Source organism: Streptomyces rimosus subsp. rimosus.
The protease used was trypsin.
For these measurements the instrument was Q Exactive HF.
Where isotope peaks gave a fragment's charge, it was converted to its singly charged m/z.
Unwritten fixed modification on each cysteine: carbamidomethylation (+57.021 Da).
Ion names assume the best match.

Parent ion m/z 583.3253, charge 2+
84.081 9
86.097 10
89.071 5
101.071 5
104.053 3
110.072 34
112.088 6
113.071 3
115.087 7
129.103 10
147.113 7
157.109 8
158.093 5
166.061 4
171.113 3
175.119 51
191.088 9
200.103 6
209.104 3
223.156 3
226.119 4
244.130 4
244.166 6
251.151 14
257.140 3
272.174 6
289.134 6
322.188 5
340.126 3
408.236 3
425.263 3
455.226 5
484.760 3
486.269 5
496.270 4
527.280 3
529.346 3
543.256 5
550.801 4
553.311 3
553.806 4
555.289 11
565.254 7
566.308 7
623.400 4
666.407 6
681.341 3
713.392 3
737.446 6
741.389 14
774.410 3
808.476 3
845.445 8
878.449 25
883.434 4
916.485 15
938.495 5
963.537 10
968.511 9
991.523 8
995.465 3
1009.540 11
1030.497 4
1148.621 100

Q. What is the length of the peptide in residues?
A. 10 residues long.

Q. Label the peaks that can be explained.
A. 175.119 (y1 +R) | 425.263 (y3 +HL) | 623.400 (y5 +VV) | 1009.540 (y9) | 543.256 (b5) | 741.389 (b7 +VV) | 878.449 (b8 +H) | 496.270 (b9^2+ +L) | 157.109 (y1-H2O) | 158.093 (y1-NH3) | 408.236 (y3-NH3) | 713.392 (a7) | 86.097 (Imm-L/I) | 110.072 (Imm-H) | 112.088 (Imm-R-NH3)

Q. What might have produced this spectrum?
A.
#1 RAGEEVVHLR [0.99]

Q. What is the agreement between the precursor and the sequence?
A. The calculated m/z is 583.3255, so the error is -0.3 ppm.

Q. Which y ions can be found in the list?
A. y1, y3, y5 and y9.

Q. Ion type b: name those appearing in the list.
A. b5, b7, b8 and b9.

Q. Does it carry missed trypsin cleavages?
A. The number of missed sites is 1: after R1.